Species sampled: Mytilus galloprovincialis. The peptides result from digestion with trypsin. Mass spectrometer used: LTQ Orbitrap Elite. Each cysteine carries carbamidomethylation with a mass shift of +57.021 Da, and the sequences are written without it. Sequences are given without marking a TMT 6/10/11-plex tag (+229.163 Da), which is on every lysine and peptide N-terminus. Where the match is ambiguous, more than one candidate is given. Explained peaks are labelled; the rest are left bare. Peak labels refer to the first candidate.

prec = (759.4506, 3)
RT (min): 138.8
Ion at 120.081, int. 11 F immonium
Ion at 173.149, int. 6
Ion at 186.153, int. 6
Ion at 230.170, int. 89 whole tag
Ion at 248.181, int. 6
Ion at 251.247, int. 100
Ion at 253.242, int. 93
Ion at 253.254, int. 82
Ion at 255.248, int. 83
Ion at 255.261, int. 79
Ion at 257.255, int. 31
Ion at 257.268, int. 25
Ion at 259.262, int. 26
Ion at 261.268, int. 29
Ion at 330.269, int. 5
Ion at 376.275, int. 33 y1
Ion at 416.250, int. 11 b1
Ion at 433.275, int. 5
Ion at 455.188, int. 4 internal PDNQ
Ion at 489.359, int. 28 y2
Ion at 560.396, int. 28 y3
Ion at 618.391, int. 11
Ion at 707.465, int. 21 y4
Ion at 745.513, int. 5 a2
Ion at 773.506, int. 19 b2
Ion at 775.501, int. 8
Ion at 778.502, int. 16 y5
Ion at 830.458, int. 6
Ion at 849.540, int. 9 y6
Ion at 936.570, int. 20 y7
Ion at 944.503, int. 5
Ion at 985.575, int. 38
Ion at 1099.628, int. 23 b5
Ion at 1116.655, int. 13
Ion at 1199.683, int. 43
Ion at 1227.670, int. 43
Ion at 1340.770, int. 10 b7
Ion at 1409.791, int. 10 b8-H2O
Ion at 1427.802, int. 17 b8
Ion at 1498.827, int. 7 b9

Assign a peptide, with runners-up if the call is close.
{"WKPDNQISAAFALK": "99%"}

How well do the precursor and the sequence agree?
Theoretical m/z = 759.4505, thus error = +0.1 ppm.

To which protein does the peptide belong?
Uncharacterized protein (MGAL_10B061816, A0A8B6HNF3), residues 18 to 31.

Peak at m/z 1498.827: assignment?
The ion b9 gives the peak at m/z 1498.827; it corresponds to the first 9 residues (WKPDNQISA), charge 1+.